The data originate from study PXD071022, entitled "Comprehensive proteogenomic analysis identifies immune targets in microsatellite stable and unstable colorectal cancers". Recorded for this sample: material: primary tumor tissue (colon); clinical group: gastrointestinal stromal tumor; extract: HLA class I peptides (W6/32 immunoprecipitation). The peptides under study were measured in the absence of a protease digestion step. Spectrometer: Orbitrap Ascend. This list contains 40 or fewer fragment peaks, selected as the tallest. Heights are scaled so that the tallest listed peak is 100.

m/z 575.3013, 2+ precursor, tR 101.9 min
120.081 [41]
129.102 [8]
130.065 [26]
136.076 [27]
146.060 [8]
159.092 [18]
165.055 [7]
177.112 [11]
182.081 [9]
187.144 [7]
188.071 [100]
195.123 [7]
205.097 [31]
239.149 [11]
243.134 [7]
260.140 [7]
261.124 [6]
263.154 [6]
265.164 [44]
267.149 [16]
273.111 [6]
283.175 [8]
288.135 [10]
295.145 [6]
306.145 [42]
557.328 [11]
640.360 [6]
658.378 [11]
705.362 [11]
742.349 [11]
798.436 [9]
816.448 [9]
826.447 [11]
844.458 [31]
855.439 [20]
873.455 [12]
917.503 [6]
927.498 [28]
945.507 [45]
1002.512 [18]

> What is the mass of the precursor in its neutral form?
Computed: 1148.588 Da. Method: (m/z − 1.00728) × 2.

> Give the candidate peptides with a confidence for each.
KLDTVTWTW, high, 99%

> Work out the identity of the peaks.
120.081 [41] [n/a]
129.102 [8] [n/a]
130.065 [26] [n/a]
136.076 [27] [n/a]
146.060 [8] [n/a]
159.092 [18] [W immonium]
165.055 [7] [n/a]
177.112 [11] [n/a]
182.081 [9] [n/a]
187.144 [7] [n/a]
188.071 [100] [n/a]
195.123 [7] [n/a]
205.097 [31] [y1+]
239.149 [11] [n/a]
243.134 [7] [n/a]
260.140 [7] [n/a]
261.124 [6] [n/a]
263.154 [6] [n/a]
265.164 [44] [n/a]
267.149 [16] [n/a]
273.111 [6] [n/a]
283.175 [8] [n/a]
288.135 [10] [y2-H2O+]
295.145 [6] [n/a]
306.145 [42] [y2+]
557.328 [11] [b5+]
640.360 [6] [n/a]
658.378 [11] [b6+]
705.362 [11] [n/a]
742.349 [11] [n/a]
798.436 [9] [n/a]
816.448 [9] [n/a]
826.447 [11] [b7-H2O+]
844.458 [31] [b7+]
855.439 [20] [n/a]
873.455 [12] [n/a]
917.503 [6] [a8+]
927.498 [28] [b8-H2O+]
945.507 [45] [b8+]
1002.512 [18] [n/a]

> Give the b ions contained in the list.
b5, b6, b7 and b8.

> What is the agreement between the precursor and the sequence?
Taking 575.3006 as the calculated m/z, the error equals +1.2 ppm.